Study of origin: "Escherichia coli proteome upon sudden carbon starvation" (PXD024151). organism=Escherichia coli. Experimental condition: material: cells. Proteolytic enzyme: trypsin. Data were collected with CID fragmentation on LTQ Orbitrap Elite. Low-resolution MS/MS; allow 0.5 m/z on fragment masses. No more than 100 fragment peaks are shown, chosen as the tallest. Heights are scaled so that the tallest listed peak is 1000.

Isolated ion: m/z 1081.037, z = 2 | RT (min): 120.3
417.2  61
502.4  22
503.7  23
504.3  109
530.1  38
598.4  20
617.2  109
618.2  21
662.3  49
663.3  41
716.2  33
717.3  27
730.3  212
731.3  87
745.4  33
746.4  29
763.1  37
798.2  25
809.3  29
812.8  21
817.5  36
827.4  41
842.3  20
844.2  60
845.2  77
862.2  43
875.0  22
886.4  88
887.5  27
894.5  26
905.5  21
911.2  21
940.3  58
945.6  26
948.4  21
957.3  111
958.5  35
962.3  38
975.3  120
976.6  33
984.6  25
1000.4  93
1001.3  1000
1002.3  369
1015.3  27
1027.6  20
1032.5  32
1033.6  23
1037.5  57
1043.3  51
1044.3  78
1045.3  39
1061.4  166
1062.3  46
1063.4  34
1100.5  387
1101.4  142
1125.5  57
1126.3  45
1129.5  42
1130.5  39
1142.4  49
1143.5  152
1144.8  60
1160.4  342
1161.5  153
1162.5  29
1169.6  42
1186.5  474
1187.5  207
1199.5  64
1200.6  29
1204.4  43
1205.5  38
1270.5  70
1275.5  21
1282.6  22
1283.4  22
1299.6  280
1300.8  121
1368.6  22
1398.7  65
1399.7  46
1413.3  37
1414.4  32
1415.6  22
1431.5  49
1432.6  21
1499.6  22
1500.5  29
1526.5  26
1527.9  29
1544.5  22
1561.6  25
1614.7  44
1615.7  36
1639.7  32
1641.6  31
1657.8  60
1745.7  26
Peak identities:
  417.2 y4
  504.3 y5 +S
  617.2 y6 +L
  730.3 y7 +L
  886.4 y9 +GV
  1000.4 y10 +N
  1129.5 y11 +E
  1186.5 y12 +G
  1299.6 y13 +I
  1398.7 y14 +V
  1499.6 y15 +T
  1614.7 y16 +D
  662.3 b6
  763.1 b7 +T
  862.2 b8 +V
  975.3 b9 +I
  1032.5 b10 +G
  1275.5 b12 +EN
  1431.5 b14 +GV
  1544.5 b15 +L
  1657.8 b16 +L
  1282.6 y13-NH3
  530.1 b5-NH3
  844.2 b8-H2O
  845.2 b8-NH3
  957.3 b9-H2O
  1015.3 b10-NH3
  1143.5 b11-H2O
  1639.7 b16-H2O
  618.2 y6 M+1
  731.3 y7 M+1
  887.5 y9 M+1
  958.5 b9-H2O M+1
  1033.6 b10 M+1
  1187.5 y12 M+1
  1283.4 y13-NH3 M+1
  1300.8 y13 M+1
  1399.7 y14 M+1
  1432.6 b14 M+1
  1615.7 y16 M+1
Putative peptide: M[+15.9949]DNGLDTVIGENGVLLSGGQR [99%]
Mods: oxidation on M1; Formula: C88H149N27O34S; Intensity explained: 42%; Protein match: ATP-dependent lipid A-core flippase (msbA, P60753); Position in protein: 466-486; Taxon: Escherichia coli; Neutral mass: 2160.059 Da; Order not fixed by the main ion series: M1-L5, G13-V14, G18-R21